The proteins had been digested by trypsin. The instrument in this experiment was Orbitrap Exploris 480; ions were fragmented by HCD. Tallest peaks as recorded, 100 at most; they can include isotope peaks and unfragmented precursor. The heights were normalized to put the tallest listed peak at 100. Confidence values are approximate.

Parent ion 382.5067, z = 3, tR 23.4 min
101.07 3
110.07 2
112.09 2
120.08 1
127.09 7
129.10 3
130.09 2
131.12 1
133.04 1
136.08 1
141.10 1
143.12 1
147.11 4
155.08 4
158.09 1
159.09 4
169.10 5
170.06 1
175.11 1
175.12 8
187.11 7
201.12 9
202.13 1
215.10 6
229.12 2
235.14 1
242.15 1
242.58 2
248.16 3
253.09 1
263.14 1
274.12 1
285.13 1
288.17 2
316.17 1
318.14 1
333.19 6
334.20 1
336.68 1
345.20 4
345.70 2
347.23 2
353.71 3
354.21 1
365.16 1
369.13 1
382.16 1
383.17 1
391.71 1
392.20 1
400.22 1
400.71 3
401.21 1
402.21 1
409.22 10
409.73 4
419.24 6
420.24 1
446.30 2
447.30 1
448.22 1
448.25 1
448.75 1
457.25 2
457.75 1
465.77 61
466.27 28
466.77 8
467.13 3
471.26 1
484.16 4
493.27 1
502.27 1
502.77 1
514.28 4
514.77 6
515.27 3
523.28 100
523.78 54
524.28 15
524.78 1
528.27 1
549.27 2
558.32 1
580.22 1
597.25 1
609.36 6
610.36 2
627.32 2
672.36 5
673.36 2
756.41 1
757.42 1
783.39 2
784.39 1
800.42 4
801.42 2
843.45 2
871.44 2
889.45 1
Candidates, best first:
- C(+57.02)AHDLTDWK (prob. 0.90)
PTMs: carbamidomethylation on C1 | Molecular formula: C49H72N14O16S | Mass error: +1.0 ppm | Backbone bonds with an ion: 6 of 8 | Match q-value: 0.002 | Neutral mass: 1144.498 Da
Assignments:
110.07  immonium H
129.10  y1-H2O
130.09  y1-NH3
133.04  a1
147.11  y1
159.09  immonium W
242.58  b4 2+
316.17  y2-NH3
333.19  y2
334.20  y2 M+1
369.13  b3
448.22  y3
484.16  b4
549.27  y4
597.25  b5